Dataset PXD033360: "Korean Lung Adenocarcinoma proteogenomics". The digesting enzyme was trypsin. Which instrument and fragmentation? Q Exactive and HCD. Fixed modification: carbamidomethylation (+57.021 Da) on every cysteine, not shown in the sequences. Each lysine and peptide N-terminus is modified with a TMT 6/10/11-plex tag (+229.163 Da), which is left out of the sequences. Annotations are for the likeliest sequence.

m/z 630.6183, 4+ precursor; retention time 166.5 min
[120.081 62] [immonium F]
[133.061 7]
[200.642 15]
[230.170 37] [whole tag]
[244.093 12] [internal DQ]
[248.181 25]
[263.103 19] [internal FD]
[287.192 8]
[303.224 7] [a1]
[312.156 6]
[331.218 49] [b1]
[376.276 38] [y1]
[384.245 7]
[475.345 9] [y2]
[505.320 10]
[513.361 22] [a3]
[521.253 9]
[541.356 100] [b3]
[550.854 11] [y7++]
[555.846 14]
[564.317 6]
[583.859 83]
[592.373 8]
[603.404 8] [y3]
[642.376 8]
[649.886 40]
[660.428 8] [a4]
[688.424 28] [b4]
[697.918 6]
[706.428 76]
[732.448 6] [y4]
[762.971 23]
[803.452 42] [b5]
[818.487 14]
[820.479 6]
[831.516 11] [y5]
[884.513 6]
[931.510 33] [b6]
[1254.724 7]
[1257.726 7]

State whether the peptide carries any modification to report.
Yes, record oxidation on M10.

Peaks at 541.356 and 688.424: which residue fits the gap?
A residue mass of 147.068, that of phenylalanine (F), matches the observed gap of 147.068.

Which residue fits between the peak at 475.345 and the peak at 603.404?
Delta = 128.059; match: glutamine (Q) (residue mass 128.059).

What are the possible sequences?
TPLFDQIIDM(ox)LRVEQVK
Reliability: 0.90
Next best: none

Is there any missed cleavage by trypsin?
The missed-cleavage count is 1, with no cut after R12.

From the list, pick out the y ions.
y1, y2, y3, y4, y5 and y7.

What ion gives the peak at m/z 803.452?
m/z: 803.452 | Ion: b5 | Description: the first 5 residues (TPLFD), charge 1+

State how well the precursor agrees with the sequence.
The theoretical value, m/z 630.6131, yields a relative error of +8.2 ppm.